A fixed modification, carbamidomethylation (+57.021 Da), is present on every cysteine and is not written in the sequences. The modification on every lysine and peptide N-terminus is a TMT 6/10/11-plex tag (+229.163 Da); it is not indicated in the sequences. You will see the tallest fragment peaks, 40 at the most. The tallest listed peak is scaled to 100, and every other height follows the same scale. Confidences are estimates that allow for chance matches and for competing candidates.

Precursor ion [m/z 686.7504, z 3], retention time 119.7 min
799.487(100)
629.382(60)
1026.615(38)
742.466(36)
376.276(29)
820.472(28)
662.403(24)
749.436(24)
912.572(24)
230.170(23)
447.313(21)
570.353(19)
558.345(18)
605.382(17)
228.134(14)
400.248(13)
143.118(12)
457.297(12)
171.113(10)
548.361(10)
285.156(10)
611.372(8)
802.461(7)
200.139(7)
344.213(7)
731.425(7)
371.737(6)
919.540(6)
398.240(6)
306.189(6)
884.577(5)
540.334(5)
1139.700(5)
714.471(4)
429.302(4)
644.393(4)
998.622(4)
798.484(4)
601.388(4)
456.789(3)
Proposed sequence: NLTALGLNLVASGGTAK (prob. 99%)
Modifications: only the fixed ones
Molecular formula: C85[13C]8H162N22[15N]2O27
Theoretical neutral mass: 2057.2250 Da
Precursor mass error: +2.1 ppm
Cleavages seen: 16 of 16
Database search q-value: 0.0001
Species: Homo sapiens
Assigned peaks: int(LG-CO) at 143.12, int(LG) at 171.11, int(LN-CO) at 200.14, int(LN) at 228.13, cleaved tag at 230.17, int(GLN) at 285.16, b1 at 344.21, y1 at 376.28, int(LGLN) at 398.24, a2 at 429.30, y2 at 447.31, b2 at 457.30, b3-H2O at 540.33, y3 at 548.36, b3 at 558.35, a4 at 601.39, y4 at 605.38, b4-H2O at 611.37, b4 at 629.38, y5-H2O at 644.39, y5 at 662.40, a5 at 714.47, y6-H2O at 731.43, b5 at 742.47, y6 at 749.44, b6 at 799.49, y7-H2O at 802.46, y7 at 820.47, a7 at 884.58, b7 at 912.57, y8 at 919.54, a8 at 998.62, b8 at 1026.62, b9 at 1139.70

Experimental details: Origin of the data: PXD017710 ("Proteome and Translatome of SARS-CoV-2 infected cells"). The sample is from Homo sapiens. The sample: run type: fraction series; material: cells; fraction: 8. Protease: trypsin. The spectra come from Q Exactive HF, and fragmentation was by HCD.